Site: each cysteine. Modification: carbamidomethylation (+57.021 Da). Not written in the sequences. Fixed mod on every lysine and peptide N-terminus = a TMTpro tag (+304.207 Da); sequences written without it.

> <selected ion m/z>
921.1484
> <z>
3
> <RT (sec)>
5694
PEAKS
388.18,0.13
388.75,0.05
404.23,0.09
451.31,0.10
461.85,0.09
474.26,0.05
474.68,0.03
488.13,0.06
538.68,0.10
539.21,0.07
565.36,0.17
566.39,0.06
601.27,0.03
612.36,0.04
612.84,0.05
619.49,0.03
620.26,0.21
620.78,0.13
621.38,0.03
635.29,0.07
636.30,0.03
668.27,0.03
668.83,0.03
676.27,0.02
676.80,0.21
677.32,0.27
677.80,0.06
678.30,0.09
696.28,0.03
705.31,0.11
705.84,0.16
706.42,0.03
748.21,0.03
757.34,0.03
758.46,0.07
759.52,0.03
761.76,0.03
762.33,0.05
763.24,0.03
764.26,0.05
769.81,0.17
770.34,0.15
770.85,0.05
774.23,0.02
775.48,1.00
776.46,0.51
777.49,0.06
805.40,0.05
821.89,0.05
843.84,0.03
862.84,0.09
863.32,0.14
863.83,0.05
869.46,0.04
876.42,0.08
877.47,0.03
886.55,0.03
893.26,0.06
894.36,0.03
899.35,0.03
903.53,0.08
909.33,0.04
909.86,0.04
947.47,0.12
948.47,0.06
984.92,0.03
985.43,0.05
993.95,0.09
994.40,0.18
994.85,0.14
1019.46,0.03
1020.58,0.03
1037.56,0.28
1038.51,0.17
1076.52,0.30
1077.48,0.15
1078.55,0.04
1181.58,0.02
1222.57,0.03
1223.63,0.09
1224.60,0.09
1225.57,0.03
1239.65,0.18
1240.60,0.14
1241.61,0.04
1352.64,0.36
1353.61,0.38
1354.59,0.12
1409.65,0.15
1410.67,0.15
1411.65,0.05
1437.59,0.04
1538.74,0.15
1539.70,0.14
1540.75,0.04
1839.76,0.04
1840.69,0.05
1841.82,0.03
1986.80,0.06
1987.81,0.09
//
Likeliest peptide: VGTGGEAAEYIGEWDFPLNK
Chance of being right: 0.99
Next best: none in contention
PTMs: only the fixed ones
Molecular formula: C114[13C]14H191N25[15N]4O38
Error: -0.8 ppm
Bonds covered: 14 of 19
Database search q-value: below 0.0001
Organism: Streptomyces formicae
Measured neutral mass: 2760.423 Da
Residues whose order the peaks leave open: G2-G4, I11-E13, P17-L18
Fragment annotation: 451.31 (y1), 565.36 (y2), 775.48 (y4), 388.18 (y4++), 461.85 (y5++), 1037.56 (y6), 1223.63 (y7), 612.36 (y7++), 404.23 (b1), 619.49 (b4), 676.27 (b5), 805.40 (b6), 876.42 (b7), 947.47 (b8), 1076.52 (b9), 1239.65 (b10), 620.26 (b10++), 1538.74 (b13), 769.81 (b13++), 863.32 (b14++), 1839.76 (b15), 1986.80 (b16), 994.40 (b16++), 758.46 (y4-NH3), 1019.46 (y6-H2O), 601.27 (b4-H2O), 984.92 (b16-H2O++), 676.80 (b11++ or y8++), 705.31 (b12++ or y9++), 1352.64 (y8 or b11), 1409.65 (b12 or y9), 566.39 (y2 isotope), 759.52 (y4-NH3 isotope), 776.46 (y4 isotope), 877.47 (b7 isotope), 948.47 (b8 isotope), 1038.51 (y6 isotope), 1077.48 (b9 isotope), 1224.60 (y7 isotope), 1240.60 (b10 isotope), 1539.70 (b13 isotope), 1840.69 (b15 isotope), 1987.81 (b16 isotope)

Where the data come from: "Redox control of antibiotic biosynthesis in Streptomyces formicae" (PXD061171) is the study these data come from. The sample is from Streptomyces formicae. The study examines how the formicamycin biosynthetic gene cluster in Streptomyces formicae is regulated by its pathway-specific regulators, including the redox-sensitive MarR-family repressor ForJ. Whole-cell proteomics compared wild type with a forJ deletion mutant grown on solid medium, using TMT16plex multiplexing with high-pH reversed-phase fractionation. Sample details: material: whole-cell biomass; medium: SFM agar; time: 5 days growth. Proteolysis: trypsin. For these measurements the instrument was Orbitrap Eclipse and fragmentation was done by CID. Expect fragment mass errors of up to 0.5 m/z.